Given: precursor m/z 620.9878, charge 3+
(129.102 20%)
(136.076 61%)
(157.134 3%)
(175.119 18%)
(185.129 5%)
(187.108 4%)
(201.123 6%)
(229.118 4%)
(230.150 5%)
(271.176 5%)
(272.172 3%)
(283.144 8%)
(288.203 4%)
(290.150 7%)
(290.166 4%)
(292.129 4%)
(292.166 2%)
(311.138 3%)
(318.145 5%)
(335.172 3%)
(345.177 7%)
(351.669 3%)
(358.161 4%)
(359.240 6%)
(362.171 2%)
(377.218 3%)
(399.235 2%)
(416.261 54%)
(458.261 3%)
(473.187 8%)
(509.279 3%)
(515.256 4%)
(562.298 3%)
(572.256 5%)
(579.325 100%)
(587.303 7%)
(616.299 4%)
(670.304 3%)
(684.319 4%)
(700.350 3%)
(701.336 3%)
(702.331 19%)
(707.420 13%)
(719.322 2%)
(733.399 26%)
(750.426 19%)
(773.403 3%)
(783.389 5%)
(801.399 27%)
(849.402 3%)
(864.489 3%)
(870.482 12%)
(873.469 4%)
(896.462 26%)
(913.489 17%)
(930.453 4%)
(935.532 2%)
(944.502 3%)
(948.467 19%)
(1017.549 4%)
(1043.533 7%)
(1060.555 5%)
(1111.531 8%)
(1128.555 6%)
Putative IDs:
1. TKDIEDVFYK(carb)YGAIR - strong
Mods: carbamylation on K10 | Elemental formula: C85H129N21O26 | Theoretical neutral mass: 1859.9418 Da | Intensity explained: 81% | Bond coverage: 13 of 14 | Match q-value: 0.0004 | Protein match: Serine/arginine-rich splicing factor 1 (SRSF1, Q07955) | Observed mass: 1859.942 Da | Order taken from the database: T1-K2
Fragment assignments:
579.325 y5
136.076 imm Y
416.261 y4
801.399 b7
896.462 y7-NH3
733.399 y6-NH3
948.467 b8
750.426 y6
702.331 b6
175.119 y1
913.489 y7
1111.531 b9
283.144 int FY-CO
473.187 int DIED
1043.533 y8-NH3
345.177 b3
587.303 b5
359.240 y3
201.123 int DI-CO
1060.555 y8
230.150 b2
783.389 b7-H2O
271.176 y2-NH3
185.129 int AI
358.161 int DIE
288.203 y2
292.129 int YGA
930.453 b8-H2O
684.319 b6-H2O
229.118 int DI
290.166 y5++
157.134 int AI-CO
773.403 a7
335.172 int YK(carb)
562.298 y5-NH3
458.261 b4
311.138 int FY
351.669 b6++
399.235 y4-NH3
362.171 int DVF

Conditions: The specimen is from Homo sapiens. The digestion used trypsin. MS instrument: Q Exactive HF | fragmentation: HCD.